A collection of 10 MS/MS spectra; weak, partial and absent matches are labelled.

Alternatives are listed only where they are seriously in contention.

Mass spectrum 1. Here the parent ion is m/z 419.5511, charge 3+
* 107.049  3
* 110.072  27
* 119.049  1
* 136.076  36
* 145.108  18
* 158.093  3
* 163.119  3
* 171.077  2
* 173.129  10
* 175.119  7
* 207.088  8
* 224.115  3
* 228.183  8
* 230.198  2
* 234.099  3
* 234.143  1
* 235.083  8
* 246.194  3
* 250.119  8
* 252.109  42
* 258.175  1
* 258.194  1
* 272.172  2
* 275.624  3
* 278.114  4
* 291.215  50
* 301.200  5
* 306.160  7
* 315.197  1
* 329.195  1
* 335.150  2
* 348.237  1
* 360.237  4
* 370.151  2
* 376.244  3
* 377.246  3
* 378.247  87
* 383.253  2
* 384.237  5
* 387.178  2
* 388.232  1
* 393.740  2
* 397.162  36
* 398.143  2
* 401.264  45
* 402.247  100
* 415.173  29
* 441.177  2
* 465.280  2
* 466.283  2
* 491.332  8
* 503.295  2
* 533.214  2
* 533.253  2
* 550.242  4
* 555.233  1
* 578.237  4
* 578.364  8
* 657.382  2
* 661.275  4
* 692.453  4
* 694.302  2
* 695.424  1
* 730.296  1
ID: HNYYTSISK(itraq4), secure
Formula: C54[13C]3H85N14[15N]O17
Error: -0.3 ppm
Matched intensity: 60%
Identified fragments:
110.072: immonium H
136.076: immonium Y
145.108: cleaved tag
224.115: a2
234.099: b2-H2O
235.083: b2-NH3
250.119: NY-CO internal
252.109: b2
278.114: NY internal
291.215: y1
360.237: y2-H2O
378.247: y2
387.178: a3
397.162: b3-H2O
398.143: b3-NH3
415.173: b3
441.177: NYY internal
491.332: y3
550.242: a4
578.237: b4
578.364: y4
661.275: b5-H2O

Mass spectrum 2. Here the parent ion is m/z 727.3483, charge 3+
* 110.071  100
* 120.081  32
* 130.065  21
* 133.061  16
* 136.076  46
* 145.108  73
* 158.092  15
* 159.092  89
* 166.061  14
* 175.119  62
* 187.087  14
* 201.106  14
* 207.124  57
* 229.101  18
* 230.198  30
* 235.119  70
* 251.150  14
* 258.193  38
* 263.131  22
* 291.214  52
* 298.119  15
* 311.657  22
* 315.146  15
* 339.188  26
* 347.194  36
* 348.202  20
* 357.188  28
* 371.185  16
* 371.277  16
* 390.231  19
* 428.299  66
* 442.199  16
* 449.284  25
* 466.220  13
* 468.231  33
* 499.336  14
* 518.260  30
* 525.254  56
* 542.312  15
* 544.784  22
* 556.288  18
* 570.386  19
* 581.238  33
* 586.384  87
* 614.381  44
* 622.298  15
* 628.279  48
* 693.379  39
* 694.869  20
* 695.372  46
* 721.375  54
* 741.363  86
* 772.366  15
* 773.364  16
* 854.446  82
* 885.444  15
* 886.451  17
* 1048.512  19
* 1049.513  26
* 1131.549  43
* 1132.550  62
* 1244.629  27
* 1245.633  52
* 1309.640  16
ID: (itraq4)-GHEGPVWQVAWAHPMYGN, favoured
Identified fragments:
110.071: immonium H
133.061: y1
136.076: immonium Y
145.108: cleaved tag
159.092: immonium W
263.131: b4^2
311.657: b5^2
339.188: b2
466.220: AWAH internal
468.231: b3
518.260: b8^2
525.254: b4
581.238: y5
693.379: a6
721.375: b6

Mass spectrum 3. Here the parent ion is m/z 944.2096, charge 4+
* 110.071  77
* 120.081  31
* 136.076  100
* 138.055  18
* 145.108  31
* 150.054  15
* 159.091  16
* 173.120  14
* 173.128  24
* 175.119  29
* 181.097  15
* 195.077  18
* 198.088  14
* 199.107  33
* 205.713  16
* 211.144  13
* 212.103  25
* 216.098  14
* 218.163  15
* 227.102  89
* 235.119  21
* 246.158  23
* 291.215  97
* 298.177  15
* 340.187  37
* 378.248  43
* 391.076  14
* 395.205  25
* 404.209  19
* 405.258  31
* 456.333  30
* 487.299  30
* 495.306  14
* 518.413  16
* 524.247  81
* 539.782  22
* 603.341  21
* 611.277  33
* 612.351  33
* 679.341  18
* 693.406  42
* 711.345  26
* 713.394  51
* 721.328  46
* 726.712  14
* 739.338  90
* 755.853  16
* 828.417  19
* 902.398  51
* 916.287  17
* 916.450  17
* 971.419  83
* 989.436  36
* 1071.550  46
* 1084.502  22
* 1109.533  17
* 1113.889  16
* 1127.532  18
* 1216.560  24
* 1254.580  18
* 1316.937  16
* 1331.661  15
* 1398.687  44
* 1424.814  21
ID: (itraq4)-SYESQYSINPELATLSYFHPTEGVSDTSFSK(itraq4) via the M+1 peak, secure
Formula: C164[13C]6H250N38[15N]2O57
Matched intensity: 68%
Identified fragments:
110.071: immonium H
120.081: immonium F
136.076: immonium Y
145.108: cleaved tag
181.097: PT-H2O internal
198.088: SQ-H2O internal
199.107: PT internal
212.103: NP internal
216.098: SQ internal
227.102: PE internal
235.119: HP internal
291.215: y1
340.187: PEL internal
378.248: y2
395.205: b2
524.247: b3
611.277: b4
612.351: y4
711.345: a5
713.394: y5
721.328: b5-H2O
739.338: b5
828.417: y6
902.398: b6
971.419: b7-H2O
989.436: b7
1071.550: y9
1084.502: b8-H2O
1109.533: y19^2
1216.560: b9
1398.687: y12

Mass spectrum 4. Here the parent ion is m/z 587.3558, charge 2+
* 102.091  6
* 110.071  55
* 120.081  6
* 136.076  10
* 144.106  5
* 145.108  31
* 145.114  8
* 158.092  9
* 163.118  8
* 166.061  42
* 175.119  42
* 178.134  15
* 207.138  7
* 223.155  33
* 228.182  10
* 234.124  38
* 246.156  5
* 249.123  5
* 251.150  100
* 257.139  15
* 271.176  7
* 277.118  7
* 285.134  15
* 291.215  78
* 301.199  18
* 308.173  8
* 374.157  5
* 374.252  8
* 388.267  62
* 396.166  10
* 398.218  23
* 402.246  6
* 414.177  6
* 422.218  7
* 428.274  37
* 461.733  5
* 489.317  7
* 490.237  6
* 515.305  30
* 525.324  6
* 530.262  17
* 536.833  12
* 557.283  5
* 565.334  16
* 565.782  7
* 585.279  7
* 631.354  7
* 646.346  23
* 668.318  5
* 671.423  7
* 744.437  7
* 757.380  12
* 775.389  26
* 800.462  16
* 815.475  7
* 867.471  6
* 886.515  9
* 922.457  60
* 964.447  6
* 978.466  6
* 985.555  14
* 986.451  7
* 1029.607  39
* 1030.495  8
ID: TK(itraq4)EQLAALR, probable
Formula: C48[13C]3H92N15[15N]O15
Error: -2.4 ppm
Matched intensity: 14%
Identified fragments:
145.108: cleaved tag
158.092: y1-NH3
175.119: y1
271.176: y2-NH3
374.252: b2
536.833: y8^2
631.354: b4
671.423: y6
744.437: b5
800.462: y7
815.475: b6
886.515: b7

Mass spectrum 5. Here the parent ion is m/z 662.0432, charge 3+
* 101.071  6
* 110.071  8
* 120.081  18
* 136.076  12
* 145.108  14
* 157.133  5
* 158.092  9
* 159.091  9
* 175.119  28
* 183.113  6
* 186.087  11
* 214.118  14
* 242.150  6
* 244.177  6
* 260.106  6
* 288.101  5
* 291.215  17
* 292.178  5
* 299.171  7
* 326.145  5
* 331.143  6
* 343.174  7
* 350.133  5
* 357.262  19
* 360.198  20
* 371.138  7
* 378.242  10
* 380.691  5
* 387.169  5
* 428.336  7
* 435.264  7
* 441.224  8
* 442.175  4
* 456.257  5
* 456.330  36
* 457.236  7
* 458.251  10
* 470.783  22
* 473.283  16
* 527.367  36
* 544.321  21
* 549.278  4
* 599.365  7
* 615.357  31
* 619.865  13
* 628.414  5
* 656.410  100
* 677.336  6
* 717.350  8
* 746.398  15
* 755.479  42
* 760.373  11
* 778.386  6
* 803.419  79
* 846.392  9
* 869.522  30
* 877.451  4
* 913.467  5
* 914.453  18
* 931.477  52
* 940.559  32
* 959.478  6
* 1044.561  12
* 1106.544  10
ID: (itraq4)-VLVAEVNALQGMAAIGQR, secure
Formula: C83[13C]3H150N25[15N]O25S
Error: +1.0 ppm
Matched intensity: 72%
Identified fragments:
101.071: immonium Q
145.108: cleaved tag
158.092: y1-NH3
175.119: y1
186.087: NA internal
214.118: VN internal
242.150: LQ internal
244.177: b1
260.106: GMA internal
299.171: NAL internal
331.143: GMAA internal
343.174: y3-NH3
357.262: b2
360.198: y3
428.336: a3
456.257: y4-NH3
456.330: b3
473.283: y4
527.367: b4
544.321: y5
615.357: y6
628.414: a5
656.410: b5
746.398: y7
755.479: b6
803.419: y8
869.522: b7
914.453: y9-NH3
931.477: y9
940.559: b8
1044.561: y10

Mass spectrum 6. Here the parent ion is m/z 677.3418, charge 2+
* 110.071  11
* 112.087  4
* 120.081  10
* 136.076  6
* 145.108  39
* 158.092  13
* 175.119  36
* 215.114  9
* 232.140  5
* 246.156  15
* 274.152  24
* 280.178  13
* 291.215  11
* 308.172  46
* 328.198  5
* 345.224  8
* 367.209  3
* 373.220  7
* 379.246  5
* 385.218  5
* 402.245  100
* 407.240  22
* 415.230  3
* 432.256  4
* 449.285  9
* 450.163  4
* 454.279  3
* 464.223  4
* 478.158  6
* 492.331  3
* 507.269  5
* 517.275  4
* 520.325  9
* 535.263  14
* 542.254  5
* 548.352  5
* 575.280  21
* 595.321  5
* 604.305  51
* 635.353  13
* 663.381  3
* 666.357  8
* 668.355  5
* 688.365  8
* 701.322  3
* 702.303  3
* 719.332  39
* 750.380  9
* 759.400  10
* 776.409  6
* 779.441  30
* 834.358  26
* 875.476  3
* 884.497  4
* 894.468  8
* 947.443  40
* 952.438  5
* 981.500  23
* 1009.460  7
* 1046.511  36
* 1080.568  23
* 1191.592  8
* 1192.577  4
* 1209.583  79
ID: (itraq4)-YVLDDSDGLGR, secure
Formula: C55[13C]3H92N15[15N]O21
Error: -0.3 ppm
Matched intensity: 59%
Identified fragments:
112.087: immonium R-NH3
136.076: immonium Y
145.108: cleaved tag
158.092: y1-NH3
175.119: y1
215.114: y2-NH3
232.140: y2
280.178: a1
308.172: b1
328.198: y3-NH3
345.224: y3
379.246: a2
385.218: y4-NH3
402.245: y4
407.240: b2
492.331: a3
517.275: y5
520.325: b3
604.305: y6
635.353: b4
701.322: y7-H2O
702.303: y7-NH3
719.332: y7
750.380: b5
834.358: y8
947.443: y9
952.438: b7
1009.460: b8
1046.511: y10

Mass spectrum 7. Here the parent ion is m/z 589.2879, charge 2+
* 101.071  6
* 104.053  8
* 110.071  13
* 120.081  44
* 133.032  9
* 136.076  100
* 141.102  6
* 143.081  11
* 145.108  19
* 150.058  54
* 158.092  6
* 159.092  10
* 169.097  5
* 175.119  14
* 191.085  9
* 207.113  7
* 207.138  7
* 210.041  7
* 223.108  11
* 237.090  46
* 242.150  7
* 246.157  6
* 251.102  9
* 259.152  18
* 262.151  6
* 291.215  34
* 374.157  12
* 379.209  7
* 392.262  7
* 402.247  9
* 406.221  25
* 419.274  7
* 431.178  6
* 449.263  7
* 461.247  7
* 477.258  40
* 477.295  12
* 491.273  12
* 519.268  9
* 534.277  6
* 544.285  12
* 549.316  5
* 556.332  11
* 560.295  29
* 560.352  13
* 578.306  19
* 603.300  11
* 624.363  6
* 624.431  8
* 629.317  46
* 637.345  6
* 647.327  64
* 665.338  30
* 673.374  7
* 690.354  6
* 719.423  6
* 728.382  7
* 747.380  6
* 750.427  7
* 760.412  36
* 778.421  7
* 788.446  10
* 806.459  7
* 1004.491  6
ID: (itraq4)-NFATSLYSM, secure
Formula: C50[13C]3H80N11[15N]O16S
Error: +0.5 ppm
Matched intensity: 58%
Identified fragments:
104.053: immonium M
120.081: immonium F
136.076: immonium Y
145.108: cleaved tag
150.058: y1
223.108: YS-CO internal
237.090: y2
251.102: YS internal
259.152: b1
406.221: b2
449.263: a3
477.258: b3
560.295: b4-H2O
578.306: b4
637.345: a5
647.327: b5-H2O
665.338: b5
750.427: a6
760.412: b6-H2O
778.421: b6

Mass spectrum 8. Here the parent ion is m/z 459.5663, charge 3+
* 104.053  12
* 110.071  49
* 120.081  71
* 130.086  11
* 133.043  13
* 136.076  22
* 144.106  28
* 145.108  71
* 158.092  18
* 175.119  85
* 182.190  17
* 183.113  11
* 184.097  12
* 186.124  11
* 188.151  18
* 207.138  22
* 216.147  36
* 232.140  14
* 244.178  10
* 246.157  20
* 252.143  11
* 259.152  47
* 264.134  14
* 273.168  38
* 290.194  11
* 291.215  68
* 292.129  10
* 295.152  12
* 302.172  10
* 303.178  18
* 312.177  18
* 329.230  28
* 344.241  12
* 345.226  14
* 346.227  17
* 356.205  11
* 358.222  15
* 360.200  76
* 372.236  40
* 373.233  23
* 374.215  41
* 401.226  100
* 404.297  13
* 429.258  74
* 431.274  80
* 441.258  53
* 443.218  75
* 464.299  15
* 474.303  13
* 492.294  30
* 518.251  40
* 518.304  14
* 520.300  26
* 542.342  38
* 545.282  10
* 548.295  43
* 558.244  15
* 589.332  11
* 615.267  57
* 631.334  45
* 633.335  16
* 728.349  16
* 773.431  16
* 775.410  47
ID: (itraq4)-AGQFTLGN(deam)MHR, secure
Formula: C56[13C]3H93N18[15N]O17S
Error: -1.3 ppm
Matched intensity: 43%
Identified fragments:
104.053: immonium M
110.071: immonium H
120.081: immonium F
145.108: cleaved tag
158.092: y1-NH3
175.119: y1
188.151: a1
216.147: b1
273.168: b2
295.152: y2-NH3
312.177: y2
373.233: a3
401.226: b3
443.218: y3
520.300: a4
548.295: b4
558.244: y4
615.267: y5
631.334: b5-H2O
728.349: y6

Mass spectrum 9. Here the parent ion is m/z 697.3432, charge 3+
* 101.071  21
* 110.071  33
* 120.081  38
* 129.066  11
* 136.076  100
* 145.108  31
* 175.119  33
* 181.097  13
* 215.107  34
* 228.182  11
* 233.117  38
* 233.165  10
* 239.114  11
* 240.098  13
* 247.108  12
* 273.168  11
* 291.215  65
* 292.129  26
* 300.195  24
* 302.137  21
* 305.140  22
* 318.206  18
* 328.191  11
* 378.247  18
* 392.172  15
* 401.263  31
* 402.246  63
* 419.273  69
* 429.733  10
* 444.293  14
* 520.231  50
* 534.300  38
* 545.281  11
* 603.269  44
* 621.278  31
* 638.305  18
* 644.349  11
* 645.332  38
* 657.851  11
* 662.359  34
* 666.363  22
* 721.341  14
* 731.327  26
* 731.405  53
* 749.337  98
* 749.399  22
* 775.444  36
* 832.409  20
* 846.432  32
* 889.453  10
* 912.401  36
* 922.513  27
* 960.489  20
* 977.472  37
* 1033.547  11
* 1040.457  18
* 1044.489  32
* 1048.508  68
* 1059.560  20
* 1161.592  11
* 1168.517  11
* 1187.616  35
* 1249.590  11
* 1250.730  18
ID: (itraq4)-C(cam)SQTQYQQFLQDQK(itraq4), secure
Formula: C84[13C]6H140N24[15N]2O29S
Error: -3.1 ppm
Matched intensity: 56%
Identified fragments:
101.071: immonium Q
120.081: immonium F
136.076: immonium Y
145.108: cleaved tag
291.215: y1
292.129: QY internal
305.140: b1
392.172: b2
401.263: y2-H2O
402.246: y2-NH3
419.273: y2
520.231: b3
534.300: y3
603.269: b4-H2O
621.278: b4
644.349: y4-H2O
645.332: y4-NH3
662.359: y4
721.341: a5
731.327: b5-H2O
749.337: b5
775.444: y5
912.401: b6
922.513: y6
1033.547: y7-NH3
1040.457: b7
1161.592: y8-NH3
1168.517: b8

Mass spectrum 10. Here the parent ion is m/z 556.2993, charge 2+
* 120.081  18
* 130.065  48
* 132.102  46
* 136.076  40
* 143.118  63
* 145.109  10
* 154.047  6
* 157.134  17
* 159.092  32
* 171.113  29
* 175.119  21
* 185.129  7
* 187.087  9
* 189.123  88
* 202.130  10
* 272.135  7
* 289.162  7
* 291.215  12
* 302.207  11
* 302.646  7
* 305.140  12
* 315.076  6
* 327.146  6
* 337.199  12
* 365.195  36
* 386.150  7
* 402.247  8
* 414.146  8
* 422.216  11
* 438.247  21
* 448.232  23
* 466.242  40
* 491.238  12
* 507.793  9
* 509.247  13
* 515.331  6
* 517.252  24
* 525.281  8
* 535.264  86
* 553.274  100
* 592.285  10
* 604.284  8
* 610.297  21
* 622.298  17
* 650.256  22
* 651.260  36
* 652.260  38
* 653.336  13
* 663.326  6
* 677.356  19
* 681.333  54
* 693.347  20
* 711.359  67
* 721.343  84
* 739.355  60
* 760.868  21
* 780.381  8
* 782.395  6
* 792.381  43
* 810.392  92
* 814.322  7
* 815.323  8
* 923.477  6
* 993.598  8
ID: (itraq4)-GYTSWAIGL, secure
Formula: C50[13C]3H78N11[15N]O14
Error: +0.8 ppm
Matched intensity: 60%
Identified fragments:
132.102: y1
136.076: immonium Y
145.109: cleaved tag
157.134: AI-CO internal
159.092: immonium W
171.113: y2-H2O
185.129: AI internal
189.123: y2
202.130: b1
302.207: y3
337.199: a2
365.195: b2
438.247: a3
448.232: b3-H2O
466.242: b3
525.281: a4
535.264: b4-H2O
553.274: b4
711.359: a5
721.343: b5-H2O
739.355: b5
782.395: a6
792.381: b6-H2O
810.392: b6
923.477: b7

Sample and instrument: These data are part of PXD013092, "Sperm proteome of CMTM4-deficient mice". The sample comes from Mus musculus. enzyme=trypsin. Instrument for these spectra: Q Exactive.